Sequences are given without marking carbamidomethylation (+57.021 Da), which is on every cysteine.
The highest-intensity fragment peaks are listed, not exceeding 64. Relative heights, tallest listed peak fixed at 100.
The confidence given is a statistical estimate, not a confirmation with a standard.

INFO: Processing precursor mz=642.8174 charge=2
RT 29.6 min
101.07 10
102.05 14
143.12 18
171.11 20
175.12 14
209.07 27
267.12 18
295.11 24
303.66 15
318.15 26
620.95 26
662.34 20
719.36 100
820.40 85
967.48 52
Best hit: AVM[+15.9949]FTGSTEVAR (99%)
Mods: oxidation on M3
Calculated monoisotopic mass: 1283.6180 Da
Precursor mass error: +1.8 ppm
Backbone bonds with an ion: 6 of 11
Order not fixed by the main ion series: A1-V2, S7-A11
Peaks accounted for: {"719.36": "y7", "820.40": "y8", "967.48": "y9", "318.15": "b3", "295.11": "internal-M[+15.9949]F", "662.34": "y6", "171.11": "b2", "143.12": "a2", "267.12": "internal-M[+15.9949]F-CO", "102.05": "E immonium", "175.12": "y1"}

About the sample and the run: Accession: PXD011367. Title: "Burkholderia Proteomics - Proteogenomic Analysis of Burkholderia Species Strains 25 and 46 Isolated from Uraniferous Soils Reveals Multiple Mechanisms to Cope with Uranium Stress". Species of origin: Burkholderia sp. H5.7(2011). Experimental condition: strain: SRS-46; genome: SAMN08567954; material: cells; treatment: untreated (no uranium); dose: 0 µM uranium; time: 1 day; medium: 4 M medium with 0.04% yeast extract. Enzymatic digestion was performed using trypsin. Spectrometer: Q Exactive.